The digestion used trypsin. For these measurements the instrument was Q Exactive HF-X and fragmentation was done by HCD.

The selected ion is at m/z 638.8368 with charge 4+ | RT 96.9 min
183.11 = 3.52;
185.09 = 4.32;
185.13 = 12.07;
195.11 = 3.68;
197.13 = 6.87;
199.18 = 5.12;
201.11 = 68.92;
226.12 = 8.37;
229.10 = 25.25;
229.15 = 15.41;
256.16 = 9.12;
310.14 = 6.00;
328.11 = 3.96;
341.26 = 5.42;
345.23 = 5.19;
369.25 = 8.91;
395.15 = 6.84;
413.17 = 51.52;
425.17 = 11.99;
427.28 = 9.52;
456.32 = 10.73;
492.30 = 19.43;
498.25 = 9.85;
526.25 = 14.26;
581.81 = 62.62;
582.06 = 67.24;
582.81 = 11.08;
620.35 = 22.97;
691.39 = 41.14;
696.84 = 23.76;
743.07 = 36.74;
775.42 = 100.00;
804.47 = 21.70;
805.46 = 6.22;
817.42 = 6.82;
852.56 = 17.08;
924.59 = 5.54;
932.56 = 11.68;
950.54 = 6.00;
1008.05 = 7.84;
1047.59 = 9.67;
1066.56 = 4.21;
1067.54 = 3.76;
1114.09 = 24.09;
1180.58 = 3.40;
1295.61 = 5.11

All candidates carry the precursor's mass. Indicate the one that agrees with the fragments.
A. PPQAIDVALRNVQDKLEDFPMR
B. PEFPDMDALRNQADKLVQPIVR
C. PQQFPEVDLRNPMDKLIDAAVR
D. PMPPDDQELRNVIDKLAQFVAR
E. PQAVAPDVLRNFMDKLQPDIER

Chosen: D (PMPPDDQELRNVIDKLAQFVAR). b and y ions matched: 1 for A, 0 for B, 2 for C, 14 for D and 2 for E.

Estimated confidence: firm, 99%
Fragment matches:
| m/z | ion |
|---|---|
| 185.13 | int(LA) |
| 195.11 | int(PP) |
| 201.11 | a2 |
| 229.10 | b2 |
| 310.14 | int(PPD) |
| 328.11 | int(PDD) |
| 345.23 | y3 |
| 425.17 | int(PPDD) |
| 492.30 | y4 |
| 581.81 | y20++++ |
| 582.06 | y20++++ M+1 |
| 620.35 | y5 |
| 691.39 | y6 |
| 696.84 | b12++ |
| 743.07 | y19+++ |
| 775.42 | y20+++ |
| 804.47 | y7 |
| 932.56 | y8 |
| 950.54 | y16++ |
| 1008.05 | y17++ |
| 1047.59 | y9 |
| 1114.09 | y19++ |